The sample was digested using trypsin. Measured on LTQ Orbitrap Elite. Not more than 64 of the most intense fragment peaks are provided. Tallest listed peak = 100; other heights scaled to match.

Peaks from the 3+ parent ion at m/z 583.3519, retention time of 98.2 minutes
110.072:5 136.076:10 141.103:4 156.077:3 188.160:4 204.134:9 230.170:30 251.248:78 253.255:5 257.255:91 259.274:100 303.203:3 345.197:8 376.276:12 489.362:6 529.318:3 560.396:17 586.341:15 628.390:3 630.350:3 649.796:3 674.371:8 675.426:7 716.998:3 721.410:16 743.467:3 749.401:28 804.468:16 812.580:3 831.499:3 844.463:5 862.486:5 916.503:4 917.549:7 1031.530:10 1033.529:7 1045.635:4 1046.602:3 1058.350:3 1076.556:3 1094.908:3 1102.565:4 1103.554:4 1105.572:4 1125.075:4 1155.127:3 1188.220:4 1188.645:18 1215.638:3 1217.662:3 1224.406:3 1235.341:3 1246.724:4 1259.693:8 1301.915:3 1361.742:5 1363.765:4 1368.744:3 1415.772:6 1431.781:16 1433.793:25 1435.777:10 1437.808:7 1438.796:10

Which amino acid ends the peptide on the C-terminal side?
Lysine, i.e. K.

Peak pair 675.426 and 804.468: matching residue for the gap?
Delta = 129.042; match: glutamate (E) (residue mass 129.043).

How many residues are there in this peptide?
The peptide has 9 residues.

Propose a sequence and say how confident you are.
[TMT6plex]-DK[TMT6plex]EIEDAIK[TMT6plex] (0.99)

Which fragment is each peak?
m/z 230.170: whole tag
m/z 345.197: b1
m/z 376.276: y1
m/z 489.362: y2
m/z 560.396: y3
m/z 630.350: b7^2
m/z 675.426: y4
m/z 804.468: y5
m/z 831.499: b3
m/z 917.549: y6
m/z 1046.602: y7
m/z 1188.645: b6
m/z 1259.693: b7

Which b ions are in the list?
b1, b3, b6 and b7.

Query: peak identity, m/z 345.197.
mz=345.197; ion=b1; description=the first residue (D), charge 1+

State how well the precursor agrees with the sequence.
The computed m/z is 583.3518; the error is therefore +0.2 ppm.